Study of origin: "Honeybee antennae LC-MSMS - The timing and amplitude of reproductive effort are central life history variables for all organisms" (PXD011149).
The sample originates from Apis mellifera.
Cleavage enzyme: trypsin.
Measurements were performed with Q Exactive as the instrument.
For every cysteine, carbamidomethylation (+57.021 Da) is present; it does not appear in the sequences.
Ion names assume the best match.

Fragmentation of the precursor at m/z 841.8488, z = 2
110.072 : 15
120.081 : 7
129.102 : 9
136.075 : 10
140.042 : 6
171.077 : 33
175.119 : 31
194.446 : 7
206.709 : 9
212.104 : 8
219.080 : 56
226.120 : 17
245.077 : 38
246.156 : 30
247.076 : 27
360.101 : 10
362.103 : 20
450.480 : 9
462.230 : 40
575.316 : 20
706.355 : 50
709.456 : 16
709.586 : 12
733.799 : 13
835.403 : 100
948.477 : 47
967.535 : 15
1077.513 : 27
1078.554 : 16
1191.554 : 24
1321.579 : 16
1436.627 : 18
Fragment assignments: 175.119 y1; 246.156 y2; 462.230 y4; 575.316 y5; 706.355 y6; 835.403 y7; 948.477 y8; 1077.513 y9; 1321.579 y11; 1436.627 y12; 247.076 b2; 362.103 b3; 219.080 a2; 245.077 internal DE
Ranking:
1. DMDEDELEMLSEAR (prob. 0.99)
Monoisotopic mass: 1681.6811 Da
Bonds covered: 10 of 13
Residues the ladder does not order: D1-M2, E4-D5, S11-E12